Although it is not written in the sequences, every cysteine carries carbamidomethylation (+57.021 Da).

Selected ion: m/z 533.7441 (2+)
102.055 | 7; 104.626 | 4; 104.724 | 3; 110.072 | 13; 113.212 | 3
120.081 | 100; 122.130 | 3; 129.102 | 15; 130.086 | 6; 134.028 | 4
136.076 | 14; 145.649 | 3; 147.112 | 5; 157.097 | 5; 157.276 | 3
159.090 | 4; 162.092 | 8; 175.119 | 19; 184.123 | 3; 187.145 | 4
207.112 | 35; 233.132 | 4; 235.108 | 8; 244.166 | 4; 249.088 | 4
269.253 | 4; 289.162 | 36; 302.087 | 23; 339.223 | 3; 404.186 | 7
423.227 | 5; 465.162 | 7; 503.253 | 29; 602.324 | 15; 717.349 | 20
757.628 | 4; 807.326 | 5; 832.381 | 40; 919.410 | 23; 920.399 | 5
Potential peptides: {"FSDDVVDNR": "99%"}
PTMs: none
Formula: C44H67N13O18
Calculated monoisotopic mass: 1065.4727 Da
Error: +0.9 ppm
Cleavages seen: 8 of 8
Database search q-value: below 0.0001
Neutral mass: 1065.474 Da
Assignments:
Imm-F: 120.081
y(7): 832.381
y(2): 289.162
a(2): 207.112
y(4): 503.253
y(8): 919.410
y(6): 717.349
y(1): 175.119
y(5): 602.324
b(2): 235.108
y(3): 404.186
b(4): 465.162

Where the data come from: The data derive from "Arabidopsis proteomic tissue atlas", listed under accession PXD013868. Sample origin: Arabidopsis thaliana. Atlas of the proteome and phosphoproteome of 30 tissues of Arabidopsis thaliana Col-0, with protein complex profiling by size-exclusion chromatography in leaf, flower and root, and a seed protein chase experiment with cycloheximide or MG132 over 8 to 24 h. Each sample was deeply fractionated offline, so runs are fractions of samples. Experimental condition: strain: Columbia-0; genotype: wild type. The digest was prepared with trypsin. Instrument: Q Exactive HF, HCD.